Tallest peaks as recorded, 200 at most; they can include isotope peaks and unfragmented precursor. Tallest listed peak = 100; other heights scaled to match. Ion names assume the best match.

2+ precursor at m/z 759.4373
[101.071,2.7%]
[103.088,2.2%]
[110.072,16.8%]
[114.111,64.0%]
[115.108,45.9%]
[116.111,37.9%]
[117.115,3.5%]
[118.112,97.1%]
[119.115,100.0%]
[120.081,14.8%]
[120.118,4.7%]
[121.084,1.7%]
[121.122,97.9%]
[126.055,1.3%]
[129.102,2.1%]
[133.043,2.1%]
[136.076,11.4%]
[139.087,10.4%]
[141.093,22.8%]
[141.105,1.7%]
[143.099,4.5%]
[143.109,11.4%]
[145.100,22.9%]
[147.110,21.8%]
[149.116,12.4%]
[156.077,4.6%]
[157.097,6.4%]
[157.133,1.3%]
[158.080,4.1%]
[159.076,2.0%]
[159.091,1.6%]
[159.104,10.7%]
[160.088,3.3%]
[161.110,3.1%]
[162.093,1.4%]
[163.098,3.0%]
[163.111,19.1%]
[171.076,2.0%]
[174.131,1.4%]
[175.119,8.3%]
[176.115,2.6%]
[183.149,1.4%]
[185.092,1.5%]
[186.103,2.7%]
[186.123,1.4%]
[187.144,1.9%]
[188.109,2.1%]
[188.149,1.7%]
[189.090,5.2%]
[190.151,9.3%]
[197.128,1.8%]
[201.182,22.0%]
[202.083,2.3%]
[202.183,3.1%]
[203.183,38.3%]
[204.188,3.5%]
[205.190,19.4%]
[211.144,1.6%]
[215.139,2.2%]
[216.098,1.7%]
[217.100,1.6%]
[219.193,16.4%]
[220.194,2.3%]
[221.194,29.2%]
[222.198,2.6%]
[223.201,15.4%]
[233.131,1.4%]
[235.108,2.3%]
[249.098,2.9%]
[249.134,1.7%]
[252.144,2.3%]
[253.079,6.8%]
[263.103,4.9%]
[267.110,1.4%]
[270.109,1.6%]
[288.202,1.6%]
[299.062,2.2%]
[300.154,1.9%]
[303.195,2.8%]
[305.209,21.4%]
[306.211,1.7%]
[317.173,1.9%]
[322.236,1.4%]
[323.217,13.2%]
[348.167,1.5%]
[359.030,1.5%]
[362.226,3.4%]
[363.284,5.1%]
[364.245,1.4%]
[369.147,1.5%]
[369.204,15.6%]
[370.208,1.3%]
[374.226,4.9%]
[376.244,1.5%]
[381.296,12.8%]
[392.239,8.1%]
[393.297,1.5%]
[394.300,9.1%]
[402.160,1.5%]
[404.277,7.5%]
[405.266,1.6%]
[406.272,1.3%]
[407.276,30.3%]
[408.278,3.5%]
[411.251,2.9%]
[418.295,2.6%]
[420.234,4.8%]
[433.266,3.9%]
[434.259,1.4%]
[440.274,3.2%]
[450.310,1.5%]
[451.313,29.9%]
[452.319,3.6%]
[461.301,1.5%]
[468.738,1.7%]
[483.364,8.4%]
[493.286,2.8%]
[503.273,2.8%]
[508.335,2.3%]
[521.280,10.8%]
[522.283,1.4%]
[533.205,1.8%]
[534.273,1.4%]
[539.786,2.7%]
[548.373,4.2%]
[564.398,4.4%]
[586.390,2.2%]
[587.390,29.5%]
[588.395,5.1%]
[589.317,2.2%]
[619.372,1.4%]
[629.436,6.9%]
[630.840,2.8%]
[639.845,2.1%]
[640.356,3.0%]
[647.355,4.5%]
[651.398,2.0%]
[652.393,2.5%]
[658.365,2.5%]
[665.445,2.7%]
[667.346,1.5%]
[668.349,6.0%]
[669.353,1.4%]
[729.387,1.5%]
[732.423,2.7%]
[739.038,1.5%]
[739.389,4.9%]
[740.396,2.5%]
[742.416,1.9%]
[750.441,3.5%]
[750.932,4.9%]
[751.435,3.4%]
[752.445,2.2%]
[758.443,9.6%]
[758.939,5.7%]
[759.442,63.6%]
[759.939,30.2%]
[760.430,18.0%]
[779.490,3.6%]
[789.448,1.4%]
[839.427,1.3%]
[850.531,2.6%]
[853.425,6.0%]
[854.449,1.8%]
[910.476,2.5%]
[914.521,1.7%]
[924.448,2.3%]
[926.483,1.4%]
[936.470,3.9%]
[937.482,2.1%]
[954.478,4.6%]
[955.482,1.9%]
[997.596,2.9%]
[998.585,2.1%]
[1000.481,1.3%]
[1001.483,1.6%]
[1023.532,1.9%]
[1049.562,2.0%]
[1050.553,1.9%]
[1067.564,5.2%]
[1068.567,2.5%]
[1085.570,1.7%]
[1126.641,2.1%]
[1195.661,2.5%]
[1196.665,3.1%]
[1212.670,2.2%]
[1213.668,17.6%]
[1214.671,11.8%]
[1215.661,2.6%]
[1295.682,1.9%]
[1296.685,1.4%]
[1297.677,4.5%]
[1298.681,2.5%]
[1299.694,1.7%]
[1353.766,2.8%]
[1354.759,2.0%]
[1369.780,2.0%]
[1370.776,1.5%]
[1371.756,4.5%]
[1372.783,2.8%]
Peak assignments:
- 119.115: reporter ion
- 121.122: reporter ion
- 118.112: reporter ion
- 114.111: reporter ion
- 759.442: precursor 2+
- 115.108: reporter ion
- 116.111: reporter ion
- 759.939: precursor 2+ isotope
- 451.313: y1
- 305.209: cleaved tag
- 521.280: b2
- 392.239: b1
- 668.349: b3
- 853.425: b5
- 1067.564: b7
- 739.389: b4
- 750.932: precursor-NH3 2+
- 120.118: reporter ion
- 954.478: b6
- 564.398: y2
- 936.470: b6-H2O
- 452.319: y1 isotope
- 779.490: y4
- 750.441: precursor-H2O 2+
- 117.115: reporter ion
- 751.435: precursor-NH3 2+ isotope
- 640.356: a3
- 997.596: y6
- 493.286: a2
- 503.273: b2-H2O
- 665.445: y3
- 850.531: y5
- 740.396: b4 isotope
- 1068.567: b7 isotope
- 1126.641: y7
- 1049.562: b7-H2O
- 955.482: b6 isotope
- 306.211: cleaved tag isotope
- 364.245: a1
- 522.283: b2 isotope
- 926.483: a6
- 669.353: b3 isotope
Possible identities: {"(+304.21)-SEFANTLK(+304.21)": "90%"}
Mods: an iTRAQ 8-plex tag on the N-terminus and an iTRAQ 8-plex tag on K8 | Elemental formula: C54[13C]14H112N16[15N]2O20 | Error: -7.3 ppm | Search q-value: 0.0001 | Measured neutral mass: 1516.860 Da | Residues whose order the peaks leave open: none

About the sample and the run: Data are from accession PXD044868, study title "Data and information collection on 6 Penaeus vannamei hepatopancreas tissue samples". Species of origin: Penaeus vannamei. Conditions of this sample: material: hepatopancreas; treatment: white spot syndrome virus infection; time: 12 h post infection. Enzyme used for proteolysis: trypsin. Instrument: Q Exactive HF.